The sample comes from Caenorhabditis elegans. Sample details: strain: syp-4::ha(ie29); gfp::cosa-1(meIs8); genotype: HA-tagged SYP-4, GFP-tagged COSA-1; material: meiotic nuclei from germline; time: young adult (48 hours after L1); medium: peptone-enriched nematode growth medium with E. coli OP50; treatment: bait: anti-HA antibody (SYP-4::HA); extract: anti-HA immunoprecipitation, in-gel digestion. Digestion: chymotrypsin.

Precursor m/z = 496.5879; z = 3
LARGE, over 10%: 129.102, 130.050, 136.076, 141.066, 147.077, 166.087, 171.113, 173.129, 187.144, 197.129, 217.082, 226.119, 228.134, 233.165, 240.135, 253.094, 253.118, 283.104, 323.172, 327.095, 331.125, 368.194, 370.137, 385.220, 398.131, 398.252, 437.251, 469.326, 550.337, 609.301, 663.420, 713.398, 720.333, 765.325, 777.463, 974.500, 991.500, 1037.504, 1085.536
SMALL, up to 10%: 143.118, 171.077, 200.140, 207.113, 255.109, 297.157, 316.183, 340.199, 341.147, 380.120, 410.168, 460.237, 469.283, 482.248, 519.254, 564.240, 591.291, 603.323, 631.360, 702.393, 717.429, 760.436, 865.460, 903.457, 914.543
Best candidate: QGTVQLDDHKISF
Certainty: probable
Mods: none | Formula: C65H102N18O22 | Matched intensity: 13% | Protein match: Vitellogenin-1 (vit-1, P55155) | Protein positions: 1591-1603 | Species: Caenorhabditis elegans | Precursor neutral mass: 1486.742 Da | Order taken from the database: Q1-Q5, L6-D8, H9-I11
Matched peaks: 166.087 -> y1, 253.118 -> y2, 631.360 -> y5, 316.183 -> y5^2+, 974.500 -> y8, 1085.536 -> y9-NH3, 368.194 -> b4-H2O